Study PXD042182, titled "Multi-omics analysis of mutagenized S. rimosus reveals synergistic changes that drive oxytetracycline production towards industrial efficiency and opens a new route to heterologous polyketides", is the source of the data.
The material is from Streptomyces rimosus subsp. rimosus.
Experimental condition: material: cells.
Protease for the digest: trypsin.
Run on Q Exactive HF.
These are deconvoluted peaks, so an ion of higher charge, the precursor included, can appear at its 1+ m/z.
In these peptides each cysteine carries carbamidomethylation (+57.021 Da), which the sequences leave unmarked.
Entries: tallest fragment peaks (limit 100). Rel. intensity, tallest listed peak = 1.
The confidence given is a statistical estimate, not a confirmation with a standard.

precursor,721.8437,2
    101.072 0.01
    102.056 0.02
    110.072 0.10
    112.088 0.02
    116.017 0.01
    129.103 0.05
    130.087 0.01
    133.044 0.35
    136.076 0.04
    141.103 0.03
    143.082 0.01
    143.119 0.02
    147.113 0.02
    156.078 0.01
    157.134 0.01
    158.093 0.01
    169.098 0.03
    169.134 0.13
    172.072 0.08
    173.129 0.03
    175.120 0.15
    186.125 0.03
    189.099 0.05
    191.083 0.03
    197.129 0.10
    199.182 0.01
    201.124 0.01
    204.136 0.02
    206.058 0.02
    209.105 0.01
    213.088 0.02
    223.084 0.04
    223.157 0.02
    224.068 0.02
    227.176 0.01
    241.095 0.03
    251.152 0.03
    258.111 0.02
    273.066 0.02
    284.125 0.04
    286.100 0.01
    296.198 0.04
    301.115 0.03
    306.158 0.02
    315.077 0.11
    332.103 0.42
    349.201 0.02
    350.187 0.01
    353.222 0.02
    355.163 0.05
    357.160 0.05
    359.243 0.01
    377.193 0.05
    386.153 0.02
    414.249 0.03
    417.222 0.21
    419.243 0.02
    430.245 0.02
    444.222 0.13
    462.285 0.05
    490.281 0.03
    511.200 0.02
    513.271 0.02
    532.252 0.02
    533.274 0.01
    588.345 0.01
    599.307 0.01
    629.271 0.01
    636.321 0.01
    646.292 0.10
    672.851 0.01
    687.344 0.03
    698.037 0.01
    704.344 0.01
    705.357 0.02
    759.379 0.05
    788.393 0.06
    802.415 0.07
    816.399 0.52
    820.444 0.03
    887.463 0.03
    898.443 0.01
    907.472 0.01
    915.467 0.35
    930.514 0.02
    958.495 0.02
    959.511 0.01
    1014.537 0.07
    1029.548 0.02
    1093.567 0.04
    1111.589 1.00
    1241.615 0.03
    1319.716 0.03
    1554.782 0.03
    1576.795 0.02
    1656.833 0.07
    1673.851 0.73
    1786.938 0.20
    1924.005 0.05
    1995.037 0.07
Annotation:
y(1) 175.12
y(5) 417.22
y(6) 532.25
y(7) 646.29
y(8) 759.38
y(9) 816.40
y(10) 915.47
y(11) 1014.54
y(12) 1111.59
b(2) 172.07
b(3) 332.10
y(1)-NH3 158.09
y(7)-NH3 629.27
y(10)-NH3 898.44
b(3)-NH3 315.08
b(5)-NH3 511.20
int. PV-CO 169.13
int. PV 197.13
int. PVV 296.20
int. PVVG 353.22
int. CPV 357.16
immonium R-NH3 112.09
immonium C(cam) 133.04
Best candidate: NGCPVVGINDGGGAR
Estimated probability: 0.99
Modifications: only the fixed ones | Calculated mass: 1441.6732 Da | Precursor mass error: -0.3 ppm | Matched intensity: 56% | Bond coverage: 10 of 14 | From protein: Propionyl-CoA carboxylase beta chain 5 (accD2, A0ABY3Z0A5) | Location: 128-142 | Taxon: Streptomyces rimosus | Precursor neutral mass: 1441.673 Da | Order taken from the database: N1-G2, G11-A14